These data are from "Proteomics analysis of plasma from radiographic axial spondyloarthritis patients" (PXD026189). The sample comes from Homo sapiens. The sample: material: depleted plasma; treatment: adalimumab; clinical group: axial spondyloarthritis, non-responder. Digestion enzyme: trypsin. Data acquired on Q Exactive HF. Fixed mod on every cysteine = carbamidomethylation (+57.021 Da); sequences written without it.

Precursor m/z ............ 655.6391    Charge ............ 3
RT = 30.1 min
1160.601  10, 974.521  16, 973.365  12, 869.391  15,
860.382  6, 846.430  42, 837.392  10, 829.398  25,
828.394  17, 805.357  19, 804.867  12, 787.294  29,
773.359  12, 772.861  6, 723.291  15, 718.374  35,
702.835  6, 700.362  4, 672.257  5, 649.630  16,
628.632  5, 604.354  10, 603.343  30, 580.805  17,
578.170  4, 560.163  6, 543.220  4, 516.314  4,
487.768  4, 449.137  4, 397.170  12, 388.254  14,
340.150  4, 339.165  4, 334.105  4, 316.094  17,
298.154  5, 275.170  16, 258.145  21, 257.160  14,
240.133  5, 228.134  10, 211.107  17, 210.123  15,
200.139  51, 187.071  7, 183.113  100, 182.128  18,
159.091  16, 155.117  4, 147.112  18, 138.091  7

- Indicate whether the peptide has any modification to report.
  Yes. Mods: oxidation on M5.

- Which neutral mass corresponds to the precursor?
  Mass (neutral) 1963.895 Da, computed as (m/z − 1.00728) × 3.

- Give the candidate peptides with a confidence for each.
  QVEGM[Oxidation]EDWKQDSQLQK (99%)

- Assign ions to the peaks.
  * 147.11 = y(1)
* 275.17 = y(2)
* 138.09 = y(2)++
* 388.25 = y(3)
* 516.31 = y(4)
* 603.34 = y(5)
* 718.37 = y(6)
* 846.43 = y(7)
* 974.52 = y(8)
* 487.77 = y(8)++
* 1160.60 = y(9)
* 580.81 = y(9)++
* 702.84 = y(11)++
* 804.87 = y(13)++
* 869.39 = y(14)++
* 228.13 = b(2)
* 257.16 = y(2)-H2O
* 258.15 = y(2)-NH3
* 700.36 = y(6)-H2O
* 829.40 = y(7)-NH3
* 837.39 = y(14)-CH4SO++
* 860.38 = y(14)-H2O++
* 210.12 = b(2)-H2O
* 211.11 = b(2)-NH3
* 339.17 = b(3)-H2O
* 340.15 = b(3)-NH3
* 397.17 = b(4)-NH3
* 543.22 = b(5)-H2O
* 672.26 = b(6)-H2O
* 787.29 = b(7)-H2O
* 973.37 = b(8)-H2O
* 200.14 = a(2)
* 649.63 = parent-H2O+++
* 187.07 = int. EG
* 316.09 = int. EGM[Oxidation]-H2O
* 334.11 = int. EGM[Oxidation]
* 159.09 = immonium W

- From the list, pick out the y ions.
  y1, y2, y3, y4, y5, y6, y7, y8, y9, y11, y13 and y14.

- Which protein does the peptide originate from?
  Zinc-alpha-2-glycoprotein (AZGP1, P25311), residues 76 to 91.

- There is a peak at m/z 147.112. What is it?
  m/z 147.112 represents y(1), namely the last residue (K), charge 1+.

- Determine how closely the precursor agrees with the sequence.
  The mass error is +0.5 ppm, as the calculated m/z is 655.6388.